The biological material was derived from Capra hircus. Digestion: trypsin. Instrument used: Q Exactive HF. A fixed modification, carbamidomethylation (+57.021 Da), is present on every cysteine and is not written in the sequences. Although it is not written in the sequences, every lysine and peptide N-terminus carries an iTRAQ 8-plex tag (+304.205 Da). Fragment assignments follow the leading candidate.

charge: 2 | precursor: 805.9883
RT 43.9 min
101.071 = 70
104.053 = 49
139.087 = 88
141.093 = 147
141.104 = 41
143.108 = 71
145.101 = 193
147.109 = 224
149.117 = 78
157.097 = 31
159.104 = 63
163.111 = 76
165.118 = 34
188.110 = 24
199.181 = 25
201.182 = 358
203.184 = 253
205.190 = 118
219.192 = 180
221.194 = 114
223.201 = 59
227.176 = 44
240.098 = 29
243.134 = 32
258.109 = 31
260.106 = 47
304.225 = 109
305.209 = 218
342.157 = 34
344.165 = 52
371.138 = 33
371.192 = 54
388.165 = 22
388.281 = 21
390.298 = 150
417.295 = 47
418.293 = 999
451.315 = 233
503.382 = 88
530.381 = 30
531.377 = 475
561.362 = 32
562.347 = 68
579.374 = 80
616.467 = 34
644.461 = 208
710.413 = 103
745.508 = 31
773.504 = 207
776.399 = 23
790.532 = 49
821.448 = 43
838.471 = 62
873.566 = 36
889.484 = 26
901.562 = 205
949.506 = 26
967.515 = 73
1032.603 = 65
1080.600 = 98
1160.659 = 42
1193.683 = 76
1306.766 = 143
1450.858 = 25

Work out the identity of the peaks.
451.315 is y1 +K | 579.374 is y2 +Q | 710.413 is y3 +M | 838.471 is y4 +Q | 967.515 is y5 +E | 1080.600 is y6 +L | 1193.683 is y7 +I | 418.293 is b1 +L | 531.377 is b2 +I | 644.461 is b3 +L | 773.504 is b4 +E | 901.562 is b5 +Q | 1032.603 is b6 +M | 1160.659 is b7 +Q | 561.362 is y2-18 | 562.347 is y2-17 | 821.448 is y4-17 | 949.506 is y5-18 | 390.298 is a1 | 503.382 is a2 | 616.467 is a3 | 745.508 is a4 | 873.566 is a5 | 199.181 is internal IL-28 | 227.176 is internal IL | 240.098 is internal EQ-18 | 243.134 is internal LE | 258.109 is internal EQ | 260.106 is internal QM | 371.192 is internal LEQ | 388.165 is internal QMQ | 101.071 is Q immonium | 104.053 is M immonium | 305.209 is whole tag

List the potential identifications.
  LILEQMQK - firm

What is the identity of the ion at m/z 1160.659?
The identity of the m/z 1160.659 peak is b7: the first 7 residues (LILEQMQ), charge 1+.